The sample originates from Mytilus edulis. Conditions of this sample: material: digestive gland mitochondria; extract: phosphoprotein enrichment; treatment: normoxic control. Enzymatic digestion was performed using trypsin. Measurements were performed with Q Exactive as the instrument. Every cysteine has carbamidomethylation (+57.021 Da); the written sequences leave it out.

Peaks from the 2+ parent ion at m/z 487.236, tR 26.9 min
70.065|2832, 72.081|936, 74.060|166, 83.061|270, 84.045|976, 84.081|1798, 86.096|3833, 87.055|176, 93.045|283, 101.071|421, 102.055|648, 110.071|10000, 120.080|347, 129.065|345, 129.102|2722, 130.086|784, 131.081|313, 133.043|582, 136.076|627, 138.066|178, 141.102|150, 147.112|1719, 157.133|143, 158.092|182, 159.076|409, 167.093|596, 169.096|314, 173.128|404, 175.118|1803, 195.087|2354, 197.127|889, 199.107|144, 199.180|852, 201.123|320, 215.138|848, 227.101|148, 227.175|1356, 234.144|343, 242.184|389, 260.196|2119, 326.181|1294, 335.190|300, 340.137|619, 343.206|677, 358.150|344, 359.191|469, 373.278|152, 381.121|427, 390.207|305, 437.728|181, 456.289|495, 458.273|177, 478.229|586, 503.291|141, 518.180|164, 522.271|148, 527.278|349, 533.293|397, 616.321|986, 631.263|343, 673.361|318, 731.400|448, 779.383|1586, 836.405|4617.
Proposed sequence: HGYCLPAR (99%)
Modified residues: only the fixed ones
Theoretical neutral mass: 972.4600 Da
Matched intensity: 60%
Cleavages seen: 6 of 7
Stretches of unproven order: P6-A7
Ion assignments:
- immonium H, 110.071
- y7, 836.405
- immonium L/I, 86.096
- immonium P, 70.065
- b2, 195.087
- y1, 175.118
- y6, 779.383
- y3-17, 326.181
- y5, 616.321
- y3, 343.206
- immonium Y, 136.076
- b3-18, 340.137
- a2, 167.093
- p-18^2, 478.229
- immonium C(cam), 133.043
- y4, 456.289
- internal-GYC, 381.121
- b3, 358.150
- b5, 631.263
- internal-PA, 169.096
- y1-17, 158.092
- b4, 518.180
- internal-PA-28, 141.102